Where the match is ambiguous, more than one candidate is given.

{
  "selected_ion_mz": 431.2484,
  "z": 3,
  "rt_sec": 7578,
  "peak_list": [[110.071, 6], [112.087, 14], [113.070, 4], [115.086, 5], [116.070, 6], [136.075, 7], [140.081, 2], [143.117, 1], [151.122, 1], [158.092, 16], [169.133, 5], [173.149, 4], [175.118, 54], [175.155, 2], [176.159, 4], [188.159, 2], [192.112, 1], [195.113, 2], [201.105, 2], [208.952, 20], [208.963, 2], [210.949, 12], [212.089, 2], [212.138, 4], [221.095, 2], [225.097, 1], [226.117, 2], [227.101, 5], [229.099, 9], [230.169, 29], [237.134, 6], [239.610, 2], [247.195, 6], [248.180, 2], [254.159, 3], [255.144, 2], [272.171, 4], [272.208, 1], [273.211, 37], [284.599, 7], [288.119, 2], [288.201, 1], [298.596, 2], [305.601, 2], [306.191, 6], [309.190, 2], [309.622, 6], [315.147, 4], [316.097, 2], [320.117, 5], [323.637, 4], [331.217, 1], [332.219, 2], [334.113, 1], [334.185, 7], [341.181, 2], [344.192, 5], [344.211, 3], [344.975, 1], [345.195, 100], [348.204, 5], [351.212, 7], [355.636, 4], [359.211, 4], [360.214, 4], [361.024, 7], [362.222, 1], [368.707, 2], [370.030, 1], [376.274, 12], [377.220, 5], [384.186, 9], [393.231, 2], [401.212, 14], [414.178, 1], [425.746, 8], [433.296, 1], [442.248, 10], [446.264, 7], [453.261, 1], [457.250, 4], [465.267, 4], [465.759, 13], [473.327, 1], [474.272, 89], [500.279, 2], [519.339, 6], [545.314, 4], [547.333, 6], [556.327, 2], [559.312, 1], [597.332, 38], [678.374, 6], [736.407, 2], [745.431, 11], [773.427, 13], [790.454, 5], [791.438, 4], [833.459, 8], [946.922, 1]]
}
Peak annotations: 175.12 -> y1, 401.21 -> y3, 500.28 -> y4, 597.33 -> y5, 377.22 -> y6^2, 425.75 -> y7^2, 474.27 -> y8^2, 345.20 -> b1, 442.25 -> b2, 348.20 -> b4^2, 446.26 -> b6^2, 559.31 -> b8^2, 158.09 -> y1-17, 384.19 -> y3-17, 736.41 -> y6-17, 368.71 -> y6-17^2, 833.46 -> y7-17, 465.27 -> y8-18^2, 465.76 -> y8-17^2, 678.37 -> b4-17, 195.11 -> int PP, 227.10 -> int PE, 254.16 -> int PR, 351.21 -> int PPR, 547.33 -> int PPRPV, 112.09 -> immonium R-17, 230.17 -> intact tag
ID: [TMT6plex]-DPPRPVPER [firm]
Intensity explained: 59%; Bonds covered: 7 of 8; Protein match: Uncharacterized protein (CHLRE_09g392282v5, A0A2K3DE97); Taxon: Chlamydomonas reinhardtii; Residues the ladder does not order: P7-E8

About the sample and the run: Source species: Chlamydomonas reinhardtii. Sample details: method: TMT 6-plex, Q Exactive Plus. Digestion enzyme: trypsin. Tandem mass spectra were obtained by HCD.